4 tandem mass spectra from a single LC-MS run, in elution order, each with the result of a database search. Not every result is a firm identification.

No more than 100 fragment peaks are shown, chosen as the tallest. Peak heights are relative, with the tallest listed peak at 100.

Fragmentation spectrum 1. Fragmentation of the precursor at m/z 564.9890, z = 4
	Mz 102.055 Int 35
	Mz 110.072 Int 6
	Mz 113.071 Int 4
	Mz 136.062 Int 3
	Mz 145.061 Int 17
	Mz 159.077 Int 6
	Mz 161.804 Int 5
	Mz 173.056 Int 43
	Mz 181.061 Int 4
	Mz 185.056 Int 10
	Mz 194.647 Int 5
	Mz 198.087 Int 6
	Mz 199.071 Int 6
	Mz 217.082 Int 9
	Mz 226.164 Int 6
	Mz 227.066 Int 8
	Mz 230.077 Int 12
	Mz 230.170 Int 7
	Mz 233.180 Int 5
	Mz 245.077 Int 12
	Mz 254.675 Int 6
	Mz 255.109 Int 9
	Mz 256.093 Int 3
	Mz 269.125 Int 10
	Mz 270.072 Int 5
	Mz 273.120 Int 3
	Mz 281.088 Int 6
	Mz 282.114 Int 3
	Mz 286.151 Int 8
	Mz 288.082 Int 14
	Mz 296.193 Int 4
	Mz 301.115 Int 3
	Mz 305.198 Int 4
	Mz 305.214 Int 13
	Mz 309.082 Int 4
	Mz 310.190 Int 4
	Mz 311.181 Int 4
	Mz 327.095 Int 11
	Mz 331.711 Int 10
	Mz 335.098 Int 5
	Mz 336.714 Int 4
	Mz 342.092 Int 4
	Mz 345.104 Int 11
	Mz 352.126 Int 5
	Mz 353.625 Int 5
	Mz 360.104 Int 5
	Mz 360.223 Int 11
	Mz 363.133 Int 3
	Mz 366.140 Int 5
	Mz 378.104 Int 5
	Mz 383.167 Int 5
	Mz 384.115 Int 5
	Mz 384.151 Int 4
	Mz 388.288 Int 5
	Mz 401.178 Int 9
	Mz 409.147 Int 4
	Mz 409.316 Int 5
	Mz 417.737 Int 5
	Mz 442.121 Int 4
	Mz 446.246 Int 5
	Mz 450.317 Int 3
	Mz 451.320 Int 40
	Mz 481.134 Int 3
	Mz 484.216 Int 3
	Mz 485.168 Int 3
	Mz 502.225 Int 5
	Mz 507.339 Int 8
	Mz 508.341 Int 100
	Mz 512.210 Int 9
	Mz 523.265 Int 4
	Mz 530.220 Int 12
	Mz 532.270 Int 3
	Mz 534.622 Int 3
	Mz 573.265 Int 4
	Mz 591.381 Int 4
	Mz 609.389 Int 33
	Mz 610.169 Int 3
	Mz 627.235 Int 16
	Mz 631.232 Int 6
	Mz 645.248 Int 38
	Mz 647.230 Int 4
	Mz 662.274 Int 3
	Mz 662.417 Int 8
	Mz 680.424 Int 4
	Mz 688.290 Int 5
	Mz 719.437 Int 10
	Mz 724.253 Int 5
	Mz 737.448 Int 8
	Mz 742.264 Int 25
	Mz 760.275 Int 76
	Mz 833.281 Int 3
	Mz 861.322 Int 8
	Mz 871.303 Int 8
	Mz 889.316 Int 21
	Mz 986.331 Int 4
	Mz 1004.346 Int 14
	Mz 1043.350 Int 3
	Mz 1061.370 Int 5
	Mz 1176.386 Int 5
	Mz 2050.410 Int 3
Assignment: ERDEDDEDGDGDGDGATGK(tmtpro)
Confidence: 99%
Protein match: Methionine aminopeptidase 2 (METAP2, P50579)
Observed mass: 2255.927 Da
Residues whose order the peaks leave open: E1-R2, G11-D14
Marked peaks: a1 102.055 | int DG-CO 145.061 | int TG 159.077 | int DG 173.056 | int DE-CO 217.082 | y1++ 226.164 | int DE-H2O 227.066 | int GDG 230.077 | int DE 245.077 | y2++ 254.675 | b2-NH3 269.125 | b2 286.151 | int DGD 288.082 | y3-H2O++ 296.193 | int GDGA 301.115 | y3++ 305.198 | tag ion 305.214 | y4-H2O++ 331.711 | int DED-H2O 342.092 | int DGDG 345.104 | int DED 360.104 | y5-H2O++ 360.223 | b3-H2O 383.167 | b3-NH3 384.151 | b3 401.178 | y6-H2O++ 417.737 | y7-H2O++ 446.246 | y1 451.320 | a4 502.225 | y2 508.341 | b4-H2O 512.210 | b4 530.220 | y9-H2O++ 532.270 | y3-H2O 591.381 | y3 609.389 | b5-H2O 627.235 | b5 645.248 | y4-H2O 662.417 | y4 680.424 | y5-H2O 719.437 | y5 737.448 | b6-H2O 742.264 | b6 760.275 | a7 861.322 | b7-H2O 871.303 | b7 889.316 | b8-H2O 986.331 | b8 1004.346 | b9-H2O 1043.350 | b9 1061.370 | b10 1176.386

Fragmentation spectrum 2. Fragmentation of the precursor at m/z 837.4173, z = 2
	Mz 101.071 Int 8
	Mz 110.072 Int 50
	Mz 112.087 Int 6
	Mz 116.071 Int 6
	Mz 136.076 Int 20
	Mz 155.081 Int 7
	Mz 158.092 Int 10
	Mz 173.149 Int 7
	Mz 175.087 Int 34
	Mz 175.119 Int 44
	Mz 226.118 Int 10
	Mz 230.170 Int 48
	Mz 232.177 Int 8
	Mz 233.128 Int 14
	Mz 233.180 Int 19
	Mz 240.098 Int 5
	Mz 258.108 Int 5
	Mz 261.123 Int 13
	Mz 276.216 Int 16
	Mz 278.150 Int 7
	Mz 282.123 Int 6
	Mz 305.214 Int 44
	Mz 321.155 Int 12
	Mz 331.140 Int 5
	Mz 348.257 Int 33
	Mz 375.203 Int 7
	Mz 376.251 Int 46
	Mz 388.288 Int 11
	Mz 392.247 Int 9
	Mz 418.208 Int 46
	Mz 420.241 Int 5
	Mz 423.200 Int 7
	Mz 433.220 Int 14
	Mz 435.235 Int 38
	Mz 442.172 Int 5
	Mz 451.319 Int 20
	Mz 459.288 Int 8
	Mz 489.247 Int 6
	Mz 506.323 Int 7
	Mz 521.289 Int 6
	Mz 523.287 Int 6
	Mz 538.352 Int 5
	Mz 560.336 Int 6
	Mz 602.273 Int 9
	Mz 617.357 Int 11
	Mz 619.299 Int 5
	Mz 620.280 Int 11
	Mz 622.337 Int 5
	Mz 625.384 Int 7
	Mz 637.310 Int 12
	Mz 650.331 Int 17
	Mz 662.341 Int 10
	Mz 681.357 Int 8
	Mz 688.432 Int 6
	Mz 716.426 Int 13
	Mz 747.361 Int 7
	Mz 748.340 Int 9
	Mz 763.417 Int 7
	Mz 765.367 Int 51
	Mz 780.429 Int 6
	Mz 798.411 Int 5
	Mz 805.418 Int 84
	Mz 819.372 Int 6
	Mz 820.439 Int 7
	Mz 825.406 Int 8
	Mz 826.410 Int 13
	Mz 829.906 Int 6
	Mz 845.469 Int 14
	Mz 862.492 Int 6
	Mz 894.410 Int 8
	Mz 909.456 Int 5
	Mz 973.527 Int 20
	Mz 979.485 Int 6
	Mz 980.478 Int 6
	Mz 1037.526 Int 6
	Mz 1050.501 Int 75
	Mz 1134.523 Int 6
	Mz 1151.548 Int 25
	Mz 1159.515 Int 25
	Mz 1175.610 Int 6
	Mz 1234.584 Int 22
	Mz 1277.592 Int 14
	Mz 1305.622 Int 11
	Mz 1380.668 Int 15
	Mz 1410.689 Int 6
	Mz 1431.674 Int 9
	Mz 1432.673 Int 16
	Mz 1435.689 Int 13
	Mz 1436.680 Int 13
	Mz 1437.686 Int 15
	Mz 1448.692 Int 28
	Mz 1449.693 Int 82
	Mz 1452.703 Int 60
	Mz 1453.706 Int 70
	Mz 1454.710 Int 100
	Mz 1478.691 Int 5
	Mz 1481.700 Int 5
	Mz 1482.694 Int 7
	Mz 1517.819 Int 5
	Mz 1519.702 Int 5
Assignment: (tmtpro)-AM(ox)TGVEQW(ox)PYR
Confidence: 75%
Observed mass: 1672.820 Da
Marked peaks: Q immonium 101.071 | R-NH3 immonium 112.087 | Y immonium 136.076 | y1-NH3 158.092 | y1 175.119 | tag ion 305.214 | y2-NH3 321.155 | a1 348.257 | b1 376.251 | y3-NH3 418.208 | y3 435.235 | b2-CH4SO 459.288 | b2 523.287 | b3-CH4SO 560.336 | b4-CH4SO 617.357 | y4-H2O 619.299 | y4-NH3 620.280 | y4 637.310 | b4 681.357 | b5-CH4SO 716.426 | y5-NH3 748.340 | y5 765.367 | b5 780.429 | parent-CH4SO++ 805.418 | b6-CH4SO 845.469 | y6 894.410 | b7-CH4SO 973.527 | b7 1037.526 | y8 1050.501 | y9-NH3 1134.523 | y9 1151.548 | b8-CH4SO 1175.610 | y10-CH4SO 1234.584 | b10-H2O 1481.700 | b10-NH3 1482.694

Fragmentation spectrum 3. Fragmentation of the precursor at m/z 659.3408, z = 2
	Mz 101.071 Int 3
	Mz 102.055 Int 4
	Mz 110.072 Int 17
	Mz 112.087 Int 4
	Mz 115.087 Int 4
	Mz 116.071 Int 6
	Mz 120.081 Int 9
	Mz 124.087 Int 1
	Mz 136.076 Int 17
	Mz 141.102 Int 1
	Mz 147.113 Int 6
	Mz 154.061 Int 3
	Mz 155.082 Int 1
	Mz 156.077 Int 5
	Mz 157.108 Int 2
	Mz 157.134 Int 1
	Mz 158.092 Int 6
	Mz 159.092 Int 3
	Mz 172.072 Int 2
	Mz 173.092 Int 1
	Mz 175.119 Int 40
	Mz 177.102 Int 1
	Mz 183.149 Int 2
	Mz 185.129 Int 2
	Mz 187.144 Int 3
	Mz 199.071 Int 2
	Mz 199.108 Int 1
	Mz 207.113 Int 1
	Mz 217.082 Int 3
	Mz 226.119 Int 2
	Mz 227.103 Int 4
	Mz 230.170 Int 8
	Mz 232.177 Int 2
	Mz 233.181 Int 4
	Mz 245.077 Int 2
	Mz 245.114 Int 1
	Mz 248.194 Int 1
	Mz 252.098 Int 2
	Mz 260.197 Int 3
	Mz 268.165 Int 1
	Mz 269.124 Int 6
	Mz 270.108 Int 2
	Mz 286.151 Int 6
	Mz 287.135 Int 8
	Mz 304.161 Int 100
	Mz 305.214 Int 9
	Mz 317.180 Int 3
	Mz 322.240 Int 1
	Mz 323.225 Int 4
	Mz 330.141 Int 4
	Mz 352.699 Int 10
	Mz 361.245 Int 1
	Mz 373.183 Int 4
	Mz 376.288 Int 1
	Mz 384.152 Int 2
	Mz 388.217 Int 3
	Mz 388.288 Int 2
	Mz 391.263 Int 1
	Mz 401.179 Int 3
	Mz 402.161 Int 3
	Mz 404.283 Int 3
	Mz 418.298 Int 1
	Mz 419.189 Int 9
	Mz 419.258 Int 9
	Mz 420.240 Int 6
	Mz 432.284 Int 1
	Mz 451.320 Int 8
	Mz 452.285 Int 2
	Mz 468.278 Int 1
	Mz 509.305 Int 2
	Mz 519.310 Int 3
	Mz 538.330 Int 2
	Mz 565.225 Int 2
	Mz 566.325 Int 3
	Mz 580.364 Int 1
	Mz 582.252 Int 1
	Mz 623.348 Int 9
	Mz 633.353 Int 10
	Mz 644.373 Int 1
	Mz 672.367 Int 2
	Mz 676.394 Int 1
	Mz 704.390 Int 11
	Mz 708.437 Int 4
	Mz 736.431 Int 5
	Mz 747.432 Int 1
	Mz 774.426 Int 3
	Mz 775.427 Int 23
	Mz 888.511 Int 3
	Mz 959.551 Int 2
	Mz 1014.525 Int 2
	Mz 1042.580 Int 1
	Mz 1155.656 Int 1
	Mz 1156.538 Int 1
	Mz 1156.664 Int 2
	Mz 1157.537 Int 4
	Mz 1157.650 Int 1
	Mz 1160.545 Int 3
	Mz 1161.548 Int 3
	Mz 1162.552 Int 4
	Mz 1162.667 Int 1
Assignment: (tmtpro)-NFGLYN(deam)ER
Confidence: 99%
Protein match: Aspartate aminotransferase, cytoplasmic (GOT1, P17174)
Observed mass: 1316.667 Da
Residues whose order the peaks leave open: none
Marked peaks: E immonium 102.055 | R-NH3 immonium 112.087 | F immonium 120.081 | Y immonium 136.076 | y1-H2O 157.108 | y1-NH3 158.092 | y1 175.119 | int N(deam)E-CO 217.082 | int N(deam)E 245.077 | y2-H2O 286.151 | y2-NH3 287.135 | y2 304.161 | tag ion 305.214 | a1 391.263 | y3-H2O 401.179 | y3-NH3 402.161 | y3 419.189 | b1 419.258 | a2 538.330 | y4-NH3 565.225 | b2 566.325 | y4 582.252 | b3 623.348 | a4 708.437 | b4 736.431 | b6 1014.525

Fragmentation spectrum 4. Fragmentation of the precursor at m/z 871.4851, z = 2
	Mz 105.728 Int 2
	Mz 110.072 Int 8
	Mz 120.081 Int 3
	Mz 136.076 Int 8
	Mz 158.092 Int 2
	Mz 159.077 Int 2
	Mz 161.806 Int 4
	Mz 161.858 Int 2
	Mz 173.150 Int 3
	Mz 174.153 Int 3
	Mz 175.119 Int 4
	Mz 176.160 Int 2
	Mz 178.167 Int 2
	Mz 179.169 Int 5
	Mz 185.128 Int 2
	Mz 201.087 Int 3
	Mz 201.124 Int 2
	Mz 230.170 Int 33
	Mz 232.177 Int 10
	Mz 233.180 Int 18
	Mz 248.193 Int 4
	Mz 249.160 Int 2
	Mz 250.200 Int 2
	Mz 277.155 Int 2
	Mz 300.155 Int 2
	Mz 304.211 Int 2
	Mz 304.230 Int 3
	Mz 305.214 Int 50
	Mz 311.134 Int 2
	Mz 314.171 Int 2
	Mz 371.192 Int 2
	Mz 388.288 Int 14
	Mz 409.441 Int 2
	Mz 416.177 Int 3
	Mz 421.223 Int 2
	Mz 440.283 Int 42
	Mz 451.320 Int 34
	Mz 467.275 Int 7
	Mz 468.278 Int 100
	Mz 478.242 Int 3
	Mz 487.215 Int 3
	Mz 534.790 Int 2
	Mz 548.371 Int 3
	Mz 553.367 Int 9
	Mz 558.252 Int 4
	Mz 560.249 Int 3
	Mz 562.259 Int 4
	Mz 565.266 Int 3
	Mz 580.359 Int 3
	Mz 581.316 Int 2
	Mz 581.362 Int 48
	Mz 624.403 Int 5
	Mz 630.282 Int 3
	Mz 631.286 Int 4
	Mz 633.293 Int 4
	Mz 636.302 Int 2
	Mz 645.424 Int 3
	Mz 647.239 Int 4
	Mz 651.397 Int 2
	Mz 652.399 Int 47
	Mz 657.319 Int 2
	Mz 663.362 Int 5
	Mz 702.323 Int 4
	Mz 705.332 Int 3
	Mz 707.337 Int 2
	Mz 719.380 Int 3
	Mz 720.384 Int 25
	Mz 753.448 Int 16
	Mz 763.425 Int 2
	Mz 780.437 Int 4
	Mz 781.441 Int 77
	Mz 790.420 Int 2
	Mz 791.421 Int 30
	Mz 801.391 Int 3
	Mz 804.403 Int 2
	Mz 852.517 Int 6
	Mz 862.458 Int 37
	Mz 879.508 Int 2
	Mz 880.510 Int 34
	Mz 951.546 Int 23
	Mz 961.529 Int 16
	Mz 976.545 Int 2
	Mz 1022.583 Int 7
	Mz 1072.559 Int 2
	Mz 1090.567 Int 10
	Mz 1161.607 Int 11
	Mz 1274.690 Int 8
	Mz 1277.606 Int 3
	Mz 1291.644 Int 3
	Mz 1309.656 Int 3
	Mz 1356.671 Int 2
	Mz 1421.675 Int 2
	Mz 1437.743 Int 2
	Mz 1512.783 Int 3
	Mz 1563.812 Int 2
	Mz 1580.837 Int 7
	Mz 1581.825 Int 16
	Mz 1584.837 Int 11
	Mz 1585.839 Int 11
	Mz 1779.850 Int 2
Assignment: (tmtpro)-YLAEVAAGD(-h2o)DK(tmtpro)
Confidence: 45%
Runners-up: (tmtpro)-YLAEVAAGDD(-h2o)K(tmtpro), 45%
Localization is not certain.
Protein match: 14-3-3 protein zeta/delta (YWHAZ, P63104)
Observed mass: 1740.956 Da
Marked peaks (top candidate): Y immonium 136.076 | int LA 185.128 | int AE 201.087 | int AEV 300.155 | tag ion 305.214 | int LAE 314.171 | int AEVA 371.192 | a1 440.283 | y1 451.320 | b1 468.278 | a2 553.367 | b2 581.362 | a3 624.403 | b3 652.399 | y3 663.362 | y4 720.384 | a4 753.448 | b4-H2O 763.425 | b4 781.441 | y5 791.421 | a5 852.517 | y6 862.458 | b5 880.510 | b6 951.546 | y7 961.529 | b7 1022.583 | y8-H2O 1072.559 | y8 1090.567 | y9 1161.607 | y10 1274.690 | b10 1291.644

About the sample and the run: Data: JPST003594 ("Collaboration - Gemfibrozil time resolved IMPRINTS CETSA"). Species sampled: Homo sapiens. Sample conditions: strain: PC3; fraction: 8. The protease here was trypsin. Run on Q Exactive, fragmented with HCD.